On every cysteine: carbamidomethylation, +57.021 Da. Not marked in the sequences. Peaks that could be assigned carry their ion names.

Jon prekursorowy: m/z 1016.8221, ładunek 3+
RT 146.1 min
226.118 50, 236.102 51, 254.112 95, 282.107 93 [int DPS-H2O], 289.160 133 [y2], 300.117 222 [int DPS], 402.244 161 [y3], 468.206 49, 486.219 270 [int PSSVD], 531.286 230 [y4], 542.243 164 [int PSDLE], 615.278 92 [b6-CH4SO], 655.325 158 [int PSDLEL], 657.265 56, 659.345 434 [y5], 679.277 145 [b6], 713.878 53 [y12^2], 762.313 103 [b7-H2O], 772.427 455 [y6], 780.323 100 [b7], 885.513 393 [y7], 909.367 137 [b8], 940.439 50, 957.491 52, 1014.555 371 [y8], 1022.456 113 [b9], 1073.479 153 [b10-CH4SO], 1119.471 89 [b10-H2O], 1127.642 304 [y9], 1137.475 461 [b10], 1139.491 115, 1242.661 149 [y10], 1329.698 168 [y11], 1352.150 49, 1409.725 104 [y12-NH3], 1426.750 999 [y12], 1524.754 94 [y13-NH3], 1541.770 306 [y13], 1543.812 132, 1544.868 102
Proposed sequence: VM(ox)GDM(ox)LTELDPSSVDPSDLELLQELNR
ID confidence: confident
Modifications: oxidation on M2 and oxidation on M5; Error: +4.3 ppm; Neutral mass: 3047.444 Da; Residues the ladder does not order: V1-L6, P11-V14, N26-R27

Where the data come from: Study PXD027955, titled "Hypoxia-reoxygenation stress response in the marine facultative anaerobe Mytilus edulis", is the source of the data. Biological source: Mytilus edulis. Conditions of this sample: material: digestive gland mitochondria; extract: phosphoprotein enrichment; treatment: normoxic control. Peptides were produced with trypsin as the protease. For these measurements the instrument was Q Exactive.